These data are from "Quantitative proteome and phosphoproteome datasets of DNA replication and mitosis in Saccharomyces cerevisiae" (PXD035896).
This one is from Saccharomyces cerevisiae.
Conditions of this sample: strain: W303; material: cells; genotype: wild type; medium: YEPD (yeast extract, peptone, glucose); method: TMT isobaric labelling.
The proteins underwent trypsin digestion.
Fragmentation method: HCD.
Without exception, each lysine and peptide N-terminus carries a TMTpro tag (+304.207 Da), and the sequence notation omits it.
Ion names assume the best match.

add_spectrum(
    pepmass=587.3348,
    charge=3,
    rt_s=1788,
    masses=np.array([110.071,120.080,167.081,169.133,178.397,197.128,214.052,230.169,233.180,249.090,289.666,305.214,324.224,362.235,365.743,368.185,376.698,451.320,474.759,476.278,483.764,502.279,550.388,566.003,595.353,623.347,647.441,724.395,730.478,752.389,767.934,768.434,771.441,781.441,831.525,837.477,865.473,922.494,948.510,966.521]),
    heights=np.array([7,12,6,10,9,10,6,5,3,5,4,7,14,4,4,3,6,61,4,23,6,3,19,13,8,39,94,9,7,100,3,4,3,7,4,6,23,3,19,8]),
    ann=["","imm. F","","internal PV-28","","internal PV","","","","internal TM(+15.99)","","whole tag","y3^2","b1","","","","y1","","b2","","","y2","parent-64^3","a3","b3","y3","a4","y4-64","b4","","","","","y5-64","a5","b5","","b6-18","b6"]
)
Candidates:
1) GNFEITM(+15.99)PVK, probability 0.99
Modifications: oxidation on M7
Theoretical neutral mass: 1758.9835 Da
Matched intensity: 85%
Backbone bonds with an ion: 9 of 9
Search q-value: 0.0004
Species: Saccharomyces cerevisiae